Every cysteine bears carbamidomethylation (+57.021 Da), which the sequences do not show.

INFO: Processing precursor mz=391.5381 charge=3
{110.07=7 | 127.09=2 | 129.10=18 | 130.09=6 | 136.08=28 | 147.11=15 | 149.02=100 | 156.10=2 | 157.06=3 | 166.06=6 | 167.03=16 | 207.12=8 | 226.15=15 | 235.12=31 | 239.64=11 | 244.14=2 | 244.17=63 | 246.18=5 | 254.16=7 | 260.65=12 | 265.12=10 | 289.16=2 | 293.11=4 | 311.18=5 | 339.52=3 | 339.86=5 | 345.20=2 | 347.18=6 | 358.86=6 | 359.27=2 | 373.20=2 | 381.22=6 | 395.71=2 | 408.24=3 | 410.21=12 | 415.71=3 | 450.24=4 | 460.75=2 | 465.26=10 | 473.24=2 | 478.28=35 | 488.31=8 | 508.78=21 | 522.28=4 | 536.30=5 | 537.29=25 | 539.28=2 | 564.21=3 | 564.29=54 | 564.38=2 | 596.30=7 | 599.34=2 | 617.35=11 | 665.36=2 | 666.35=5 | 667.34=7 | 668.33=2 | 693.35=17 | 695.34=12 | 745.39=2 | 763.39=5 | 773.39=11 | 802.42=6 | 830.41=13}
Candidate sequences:
#1 (+42.01)-GGPRPGMPHPK (99%)
Elemental formula: C51H81N17O13S | Theoretical neutral mass: 1171.5920 Da | Protein match: PILR alpha-associated neural protein (PIANP, Q8IYJ0) | Taxon: Homo sapiens | Residues the ladder does not order: P3-R4
Peaks accounted for:
y1 +K	147.11
y2 +P	244.17
y3 +H	381.22
y4 +P	478.28
y4^2	239.64
y6 +GM	666.35
y7 +P	763.39
y9^2 +PR	508.78
y9^3	339.52
y10^2 +G	537.29
b2 +(+42.01)-GG	157.06
b4 +PR	410.21
b6 +PG	564.29
b7 +M	695.34
y1-H2O	129.10
y1-NH3	130.09
y2-H2O	226.15
a6	536.30
a7	667.34
internal GPR	311.18
internal GPRP	408.24
internal PRPGM	539.28
H immonium	110.07

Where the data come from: Organism: Homo sapiens. The proteins had been digested by trypsin. Fragmentation: HCD.